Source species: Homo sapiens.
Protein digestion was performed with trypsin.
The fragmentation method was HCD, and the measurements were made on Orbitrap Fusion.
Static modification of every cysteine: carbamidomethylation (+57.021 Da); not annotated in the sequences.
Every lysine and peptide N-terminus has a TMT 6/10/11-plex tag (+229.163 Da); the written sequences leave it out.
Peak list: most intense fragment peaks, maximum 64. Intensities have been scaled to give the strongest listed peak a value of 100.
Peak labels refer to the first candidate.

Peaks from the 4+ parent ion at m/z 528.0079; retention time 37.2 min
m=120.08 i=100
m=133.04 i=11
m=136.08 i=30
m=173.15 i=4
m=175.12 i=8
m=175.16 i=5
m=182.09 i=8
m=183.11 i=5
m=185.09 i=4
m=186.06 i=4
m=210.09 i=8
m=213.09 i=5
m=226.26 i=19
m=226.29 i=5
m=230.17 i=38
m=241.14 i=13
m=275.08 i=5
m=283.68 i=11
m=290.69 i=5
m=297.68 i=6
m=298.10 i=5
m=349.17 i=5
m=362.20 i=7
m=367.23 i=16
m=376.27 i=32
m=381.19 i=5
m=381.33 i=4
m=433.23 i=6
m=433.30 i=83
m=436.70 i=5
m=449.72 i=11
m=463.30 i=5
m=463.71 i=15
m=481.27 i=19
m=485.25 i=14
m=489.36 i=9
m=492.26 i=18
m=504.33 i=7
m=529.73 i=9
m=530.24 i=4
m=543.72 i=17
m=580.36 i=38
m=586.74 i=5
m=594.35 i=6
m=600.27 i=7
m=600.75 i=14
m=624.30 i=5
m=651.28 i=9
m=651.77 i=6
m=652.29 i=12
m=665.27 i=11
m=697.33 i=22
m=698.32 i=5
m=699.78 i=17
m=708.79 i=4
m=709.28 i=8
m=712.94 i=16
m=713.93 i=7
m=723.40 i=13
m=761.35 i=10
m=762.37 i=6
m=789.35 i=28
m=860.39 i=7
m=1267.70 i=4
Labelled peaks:
| m/z | ion |
|---|---|
| 376.27 | y1 +K |
| 433.30 | y2 +G |
| 580.36 | y3 +F |
| 290.69 | y3++ |
| 492.26 | b2 +FD |
| 652.29 | b3 +C |
| 789.35 | b4 +H |
| 463.71 | b5++ +H |
| 543.72 | b6++ +C |
| 600.75 | b7++ +N |
| 665.27 | b8++ +E |
| 708.79 | b9++ +S |
| 699.78 | b9-H2O++ |
| 624.30 | a3 |
| 275.08 | int(CN) |
| 298.10 | int(CH) |
| 120.08 | immonium F |
| 133.04 | immonium C(cam) |
| 230.17 | whole tag |
Leading candidate: FDCHHCNESLFGK
ID confidence: 99%
Modifications: only the fixed ones; Molecular formula: C86[13C]8H139N23[15N]2O26S2; Protein match: Four and a half LIM domains protein 2 (FHL2, Q14192); Protein's organism: Homo sapiens; Precursor neutral mass: 2108.002 Da